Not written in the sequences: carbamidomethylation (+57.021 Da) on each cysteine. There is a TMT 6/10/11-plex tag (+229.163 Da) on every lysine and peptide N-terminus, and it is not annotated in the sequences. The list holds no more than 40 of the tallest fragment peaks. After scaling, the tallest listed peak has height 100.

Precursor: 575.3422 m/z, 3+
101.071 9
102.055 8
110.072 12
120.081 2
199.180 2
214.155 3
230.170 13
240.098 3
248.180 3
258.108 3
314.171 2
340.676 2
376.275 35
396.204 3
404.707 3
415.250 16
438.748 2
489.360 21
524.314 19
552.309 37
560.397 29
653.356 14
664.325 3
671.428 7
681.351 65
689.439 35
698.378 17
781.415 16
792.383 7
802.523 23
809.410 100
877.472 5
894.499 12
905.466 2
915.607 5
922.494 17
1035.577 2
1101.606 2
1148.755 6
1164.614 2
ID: ANHEQIIEAIK
Certainty: 0.99
Modifications: only the fixed ones
Chemical formula: C71[13C]8H132N18[15N]2O22
Calculated mass: 1723.0034 Da
Precursor error: +0.8 ppm
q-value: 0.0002
Protein: Large ribosomal subunit protein bL12 (rplL, P66061)
Stretches of unproven order: A1-N2
Ions assigned:
  101.071 Imm-Q
  102.055 Imm-E
  110.072 Imm-H
  230.170 whole tag
  240.098 int(EQ-H2O)
  258.108 int(EQ)
  314.171 int(IEA)
  376.275 y1
  396.204 b5-H2O²⁺
  415.250 b2
  489.360 y2
  524.314 a3
  552.309 b3
  560.397 y3
  653.356 a4
  664.325 b4-NH3
  671.428 y4-H2O
  681.351 b4
  689.439 y4
  781.415 a5
  792.383 b5-NH3
  802.523 y5
  809.410 b5
  894.499 a6
  905.466 b6-NH3
  915.607 y6
  922.494 b6
  1035.577 b7
  1164.614 b8

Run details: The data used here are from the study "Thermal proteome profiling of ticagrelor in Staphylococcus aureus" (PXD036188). Derived from Staphylococcus aureus. The digestion used trypsin. Instrument used: Q Exactive.